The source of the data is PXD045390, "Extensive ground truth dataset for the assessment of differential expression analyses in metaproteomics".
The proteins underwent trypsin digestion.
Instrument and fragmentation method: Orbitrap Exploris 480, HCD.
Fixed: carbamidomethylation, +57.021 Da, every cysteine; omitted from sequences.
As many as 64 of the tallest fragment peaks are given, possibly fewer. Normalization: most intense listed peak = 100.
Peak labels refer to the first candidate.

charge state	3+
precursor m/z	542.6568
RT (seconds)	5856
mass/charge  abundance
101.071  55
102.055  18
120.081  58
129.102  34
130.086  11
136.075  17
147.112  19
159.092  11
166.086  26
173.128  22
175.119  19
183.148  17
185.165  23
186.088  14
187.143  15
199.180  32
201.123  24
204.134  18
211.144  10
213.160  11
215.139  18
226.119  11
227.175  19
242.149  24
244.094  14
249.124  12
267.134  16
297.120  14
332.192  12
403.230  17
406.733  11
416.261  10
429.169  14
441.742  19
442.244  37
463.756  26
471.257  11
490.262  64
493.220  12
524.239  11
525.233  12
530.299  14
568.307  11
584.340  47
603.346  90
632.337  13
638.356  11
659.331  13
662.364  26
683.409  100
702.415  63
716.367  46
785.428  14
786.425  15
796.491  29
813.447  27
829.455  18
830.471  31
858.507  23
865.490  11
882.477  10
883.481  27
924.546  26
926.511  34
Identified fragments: y1 = 147.112, y2 = 204.134, y3 = 332.192, y4 = 403.230, y5 = 490.262, y6 = 603.346, y7 = 702.415, y8 = 830.471, b5 = 471.257, b6 = 584.340, b7 = 683.409, b8 = 796.491, b9 = 924.546, y1-H2O = 129.102, y1-NH3 = 130.086, y8-NH3 = 813.447, y8-H2O++ = 406.733, b3-H2O++ = 120.081, a2 = 101.071, internal-LS-CO = 173.128, internal-LV-CO = 185.165, internal-QG = 186.088, internal-LS = 201.123, internal-LV = 213.160, internal-LQ = 242.149
Putative peptide: AGKVDLVLQVLSAQGK (0.99)
Modified residues: none | Chemical formula: C72H128N20O22 | Monoisotopic mass: 1624.9512 Da | Error: -1.6 ppm | Explained intensity: 55% | Measured neutral mass: 1624.949 Da
Probable co-eluting peptide: GSVQTIIPLGENGALR, 3+, precursor 542.30. Ions: y1 = 175.119, y4 = 416.261, y7 = 716.367, y8 = 829.455, y9 = 926.511